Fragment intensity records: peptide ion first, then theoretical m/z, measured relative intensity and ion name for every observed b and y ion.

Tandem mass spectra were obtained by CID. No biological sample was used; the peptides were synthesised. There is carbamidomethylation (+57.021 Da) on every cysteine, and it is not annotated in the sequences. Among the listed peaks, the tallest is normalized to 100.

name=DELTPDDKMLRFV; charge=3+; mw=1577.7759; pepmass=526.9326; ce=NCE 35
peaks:
211.13 ; intensité 1 "y3^2"
245.08 ; intensité 32 "b2"
265.15 ; intensité 1 "y2"
267.67 ; intensité 1 "y4^2"
333.19 ; intensité 1 "y5^2"
358.16 ; intensité 8 "b3"
397.24 ; intensité 2 "y6^2"
421.26 ; intensité 2 "y3"
454.75 ; intensité 14 "y7^2"
457.71 ; intensité 1 "b8^2"
459.21 ; intensité 13 "b4"
512.27 ; intensité 3 "y8^2"
534.34 ; intensité 4 "y4"
556.26 ; intensité 1 "b5"
560.79 ; intensité 40 "y9^2"
579.77 ; intensité 1 "b10^2"
611.32 ; intensité 53 "y10^2"
657.82 ; intensité 1 "b11^2"
665.38 ; intensité 2 "y5"
667.86 ; intensité 100 "y11^2"
671.29 ; intensité 1 "b6"
732.38 ; intensité 3 "y12^2"
786.32 ; intensité 1 "b7"
793.48 ; intensité 1 "y6"
908.50 ; intensité 1 "y7"
914.41 ; intensité 1 "b8"
1023.53 ; intensité 1 "y8"
1045.45 ; intensité 1 "b9"
1120.58 ; intensité 1 "y9"

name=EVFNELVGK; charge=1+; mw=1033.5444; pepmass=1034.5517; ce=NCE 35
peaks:
303.20 ; intensité 10 "y3"
376.19 ; intensité 4 "b3"
416.29 ; intensité 44 "y4"
490.23 ; intensité 17 "b4"
545.33 ; intensité 18 "y5"
619.27 ; intensité 56 "b5"
659.37 ; intensité 38 "y6"
732.36 ; intensité 100 "b6"
806.44 ; intensité 75 "y7"
831.42 ; intensité 70 "b7"
888.45 ; intensité 18 "b8"
905.51 ; intensité 19 "y8"

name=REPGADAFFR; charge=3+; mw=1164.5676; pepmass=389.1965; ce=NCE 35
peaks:
161.60 ; intensité 1 "y2^2"
175.12 ; intensité 6 "y1"
192.11 ; intensité 1 "b3^2"
220.62 ; intensité 2 "b4^2"
235.13 ; intensité 12 "y3^2"
256.13 ; intensité 8 "b5^2"
270.65 ; intensité 14 "y4^2"
286.15 ; intensité 5 "b2"
313.65 ; intensité 26 "b6^2"
322.19 ; intensité 58 "y2"
328.16 ; intensité 37 "y5^2"
349.17 ; intensité 100 "b7^2"
363.68 ; intensité 2 "y6^2"
383.20 ; intensité 68 "b3"
422.70 ; intensité 33 "b8^2"
440.23 ; intensité 8 "b4"
469.26 ; intensité 62 "y3"
496.24 ; intensité 3 "b9^2"
505.24 ; intensité 2 "y9^2"
511.26 ; intensité 23 "b5"
540.29 ; intensité 16 "y4"
626.29 ; intensité 15 "b6"
655.32 ; intensité 6 "y5"
697.33 ; intensité 6 "b7"
726.36 ; intensité 1 "y6"
844.39 ; intensité 1 "b8"

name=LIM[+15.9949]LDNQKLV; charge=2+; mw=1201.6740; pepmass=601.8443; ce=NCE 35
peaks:
227.18 ; intensité 49 "b2"
231.17 ; intensité 7 "y2"
301.19 ; intensité 1 "y5^2"
359.27 ; intensité 5 "y3"
374.21 ; intensité 16 "b3"
415.24 ; intensité 1 "y7^2"
486.76 ; intensité 36 "b8^2"
487.29 ; intensité 36 "b4"
487.32 ; intensité 36 "y4"
488.76 ; intensité 12 "y8^2"
543.30 ; intensité 100 "b9^2"
545.30 ; intensité 4 "y9^2"
601.37 ; intensité 1 "y5"
602.32 ; intensité 1 "b5"
716.36 ; intensité 12 "b6"
716.39 ; intensité 12 "y6"
829.48 ; intensité 16 "y7"
844.42 ; intensité 11 "b7"
972.52 ; intensité 31 "b8"
976.51 ; intensité 19 "y8"
1085.60 ; intensité 5 "b9"
1089.60 ; intensité 1 "y9"

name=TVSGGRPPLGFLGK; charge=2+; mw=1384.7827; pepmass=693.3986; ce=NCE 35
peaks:
201.12 ; intensité 2 "b2"
204.13 ; intensité 5 "y2"
288.16 ; intensité 2 "b3"
317.22 ; intensité 9 "y3"
328.18 ; intensité 1 "b7^2"
345.18 ; intensité 1 "b4"
366.23 ; intensité 1 "y7^2"
376.71 ; intensité 1 "b8^2"
402.20 ; intensité 1 "b5"
414.75 ; intensité 1 "y8^2"
433.25 ; intensité 1 "b9^2"
464.29 ; intensité 4 "y4"
492.80 ; intensité 2 "y9^2"
521.31 ; intensité 15 "y5"
521.31 ; intensité 15 "y10^2"
535.29 ; intensité 5 "b11^2"
549.82 ; intensité 12 "y11^2"
558.30 ; intensité 29 "b6"
591.84 ; intensité 3 "b12^2"
593.34 ; intensité 100 "y12^2"
620.35 ; intensité 10 "b13^2"
634.39 ; intensité 5 "y6"
642.87 ; intensité 10 "y13^2"
655.35 ; intensité 2 "b7"
731.45 ; intensité 2 "y7"
752.40 ; intensité 10 "b8"
828.50 ; intensité 36 "y8"
865.49 ; intensité 18 "b9"
922.51 ; intensité 8 "b10"
984.60 ; intensité 2 "y9"
1041.62 ; intensité 6 "y10"
1069.58 ; intensité 20 "b11"
1098.64 ; intensité 8 "y11"
1182.66 ; intensité 32 "b12"
1185.67 ; intensité 41 "y12"
1239.68 ; intensité 16 "b13"
1284.74 ; intensité 1 "y13"

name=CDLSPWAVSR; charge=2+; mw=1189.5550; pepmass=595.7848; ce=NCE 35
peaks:
175.12 ; intensité 1 "y1"
262.15 ; intensité 16 "y2"
276.06 ; intensité 18 "b2"
309.67 ; intensité 1 "y5^2"
358.20 ; intensité 2 "y6^2"
361.22 ; intensité 11 "y3"
389.15 ; intensité 30 "b3"
401.71 ; intensité 1 "y7^2"
432.26 ; intensité 8 "y4"
458.26 ; intensité 16 "y8^2"
476.18 ; intensité 31 "b4"
515.77 ; intensité 1 "y9^2"
573.23 ; intensité 1 "b5"
618.34 ; intensité 3 "y5"
715.39 ; intensité 100 "y6"
759.31 ; intensité 3 "b6"
802.42 ; intensité 49 "y7"
830.35 ; intensité 4 "b7"
915.50 ; intensité 21 "y8"
929.42 ; intensité 14 "b8"
1016.45 ; intensité 1 "b9"
1030.53 ; intensité 1 "y9"

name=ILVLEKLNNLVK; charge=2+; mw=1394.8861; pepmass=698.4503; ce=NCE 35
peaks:
227.18 ; intensité 21 "b2"
246.18 ; intensité 7 "y2"
326.24 ; intensité 27 "b3"
359.27 ; intensité 3 "y3"
405.28 ; intensité 1 "b7^2"
414.77 ; intensité 3 "y7^2"
439.33 ; intensité 6 "b4"
473.31 ; intensité 11 "y4"
479.29 ; intensité 5 "y8^2"
519.32 ; intensité 6 "b9^2"
535.83 ; intensité 29 "y9^2"
568.37 ; intensité 17 "b5"
575.86 ; intensité 5 "b10^2"
585.37 ; intensité 100 "y10^2"
587.35 ; intensité 32 "y5"
625.40 ; intensité 3 "b11^2"
641.91 ; intensité 24 "y11^2"
700.44 ; intensité 1 "y6"
809.55 ; intensité 18 "b7"
828.53 ; intensité 56 "y7"
923.59 ; intensité 8 "b8"
957.57 ; intensité 57 "y8"
1037.64 ; intensité 12 "b9"
1070.66 ; intensité 47 "y9"
1150.72 ; intensité 15 "b10"
1169.73 ; intensité 23 "y10"
1249.79 ; intensité 18 "b11"
1282.81 ; intensité 1 "y11"

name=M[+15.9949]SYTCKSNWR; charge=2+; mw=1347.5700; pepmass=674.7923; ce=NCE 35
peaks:
235.07 ; intensité 8 "b2"
361.20 ; intensité 20 "y2"
394.16 ; intensité 1 "b6^2"
398.14 ; intensité 19 "b3"
425.70 ; intensité 7 "y6^2"
437.68 ; intensité 1 "b7^2"
475.24 ; intensité 26 "y3"
476.23 ; intensité 19 "y7^2"
499.19 ; intensité 8 "b4"
557.76 ; intensité 64 "y8^2"
562.27 ; intensité 100 "y4"
587.74 ; intensité 8 "b9^2"
601.27 ; intensité 37 "y9^2"
659.22 ; intensité 17 "b5"
690.37 ; intensité 33 "y5"
787.31 ; intensité 9 "b6"
850.40 ; intensité 51 "y6"
874.34 ; intensité 15 "b7"
951.45 ; intensité 73 "y7"
988.39 ; intensité 11 "b8"
1114.51 ; intensité 20 "y8"
1174.47 ; intensité 17 "b9"
1201.54 ; intensité 9 "y9"